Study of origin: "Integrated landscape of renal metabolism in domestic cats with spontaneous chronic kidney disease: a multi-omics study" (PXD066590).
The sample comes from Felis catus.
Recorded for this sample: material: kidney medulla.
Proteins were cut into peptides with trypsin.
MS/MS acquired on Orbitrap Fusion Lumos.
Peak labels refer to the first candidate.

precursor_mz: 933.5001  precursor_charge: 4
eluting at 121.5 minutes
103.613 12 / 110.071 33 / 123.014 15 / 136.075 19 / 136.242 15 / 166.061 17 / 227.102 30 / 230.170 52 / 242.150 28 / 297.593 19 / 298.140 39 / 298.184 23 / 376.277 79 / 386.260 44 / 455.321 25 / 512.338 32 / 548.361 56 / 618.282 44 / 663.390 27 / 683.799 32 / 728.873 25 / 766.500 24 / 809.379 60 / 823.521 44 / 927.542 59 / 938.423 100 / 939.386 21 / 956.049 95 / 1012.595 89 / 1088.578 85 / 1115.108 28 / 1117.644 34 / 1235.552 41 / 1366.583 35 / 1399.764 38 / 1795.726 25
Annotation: 376.277 y(1), 548.361 y(3), 663.390 y(4), 1399.764 y(12), 927.542 y(14)^2, 956.049 y(15)^2, 1012.595 y(16)^2, 809.379 b(8), 938.423 b(9), 1235.552 b(12), 618.282 b(12)^2, 683.799 b(13)^2, 1117.644 y(18)-18^2, 227.102 EP internal, 298.140 AEP internal, 455.321 PK(tmt) internal, 512.338 GPK(tmt) internal, 110.071 Imm-H, 230.170 tag ion
Possible peptides:
  VHVSEEGAEPEAMLEVLGPK(tmt)PALPAGTEDTAK(tmt) 0.90
Modifications: a TMT 6/10/11-plex tag on K20 and a TMT 6/10/11-plex tag on K32; Error: +4.6 ppm; Intensity explained: 67%; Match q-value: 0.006; From protein: Gelsolin (GSN, Q3SX14); Position in protein: 207-238; Precursor neutral mass: 3729.971 Da